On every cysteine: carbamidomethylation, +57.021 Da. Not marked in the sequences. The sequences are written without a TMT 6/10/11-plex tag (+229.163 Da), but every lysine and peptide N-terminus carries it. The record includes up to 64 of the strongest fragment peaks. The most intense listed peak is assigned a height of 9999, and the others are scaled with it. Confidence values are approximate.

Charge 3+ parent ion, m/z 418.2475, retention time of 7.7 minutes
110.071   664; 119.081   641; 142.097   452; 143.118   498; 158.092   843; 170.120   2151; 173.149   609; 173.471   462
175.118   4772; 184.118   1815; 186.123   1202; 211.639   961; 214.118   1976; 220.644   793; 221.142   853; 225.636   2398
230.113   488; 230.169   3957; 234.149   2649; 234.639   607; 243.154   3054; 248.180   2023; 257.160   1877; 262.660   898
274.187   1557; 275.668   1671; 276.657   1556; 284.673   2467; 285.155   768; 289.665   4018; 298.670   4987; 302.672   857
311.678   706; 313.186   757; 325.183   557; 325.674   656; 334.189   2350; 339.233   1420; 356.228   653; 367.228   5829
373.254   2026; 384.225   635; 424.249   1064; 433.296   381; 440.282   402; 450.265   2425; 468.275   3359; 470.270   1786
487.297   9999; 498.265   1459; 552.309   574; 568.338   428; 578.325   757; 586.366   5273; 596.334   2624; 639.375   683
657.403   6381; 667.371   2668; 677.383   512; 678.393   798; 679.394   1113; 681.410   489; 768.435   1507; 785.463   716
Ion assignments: 175.118 (y1 +R); 274.187 (y2 +V); 373.254 (y3 +V); 487.297 (y4 +N); 586.366 (y5 +V); 657.403 (y6 +A); 785.463 (y7 +Q); 367.228 (b1 +H); 184.118 (b1^2+); 468.275 (b2 +T); 234.639 (b2^2+); 596.334 (b3 +Q); 298.670 (b3^2+); 667.371 (b4 +A); 334.189 (b4^2+); 158.092 (y1-NH3); 257.160 (y2-NH3); 356.228 (y3-NH3); 470.270 (y4-NH3); 768.435 (y7-NH3); 450.265 (b2-H2O); 225.636 (b2-H2O^2+); 578.325 (b3-H2O); 289.665 (b3-H2O^2+); 325.183 (b4-H2O^2+); 325.674 (b4-NH3^2+); 339.233 (a1); 440.282 (a2); 568.338 (a3); 639.375 (a4); 186.123 (int. VN-CO); 214.118 (int. VN); 230.113 (int. TQ); 285.155 (int. AVN); 313.186 (int. VNV); 384.225 (int. AVNV); 110.071 (immonium H); 230.169 (whole tag)
Suggested sequence: HTQAVNVVR
Certainty: 0.99
Close rivals: nothing close
Modified residues: only the fixed ones
Mass error: -3.5 ppm
Bonds covered: 8 of 8
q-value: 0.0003
Order not fixed by the main ion series: none

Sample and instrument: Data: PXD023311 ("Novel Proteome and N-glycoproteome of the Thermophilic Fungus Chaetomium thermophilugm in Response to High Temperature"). The biological material was derived from Thermochaetoides thermophila. Sample conditions: strain: CGMCC 3.17990; material: mycelium; medium: CCM medium; time: 3 days growth; temperature: 30, 50 and 55 °C mixed in one TMT set; fraction: 12. Digestion of the proteins employed trypsin. Mass spectrometer: Q Exactive Plus. Fragmentation method: HCD.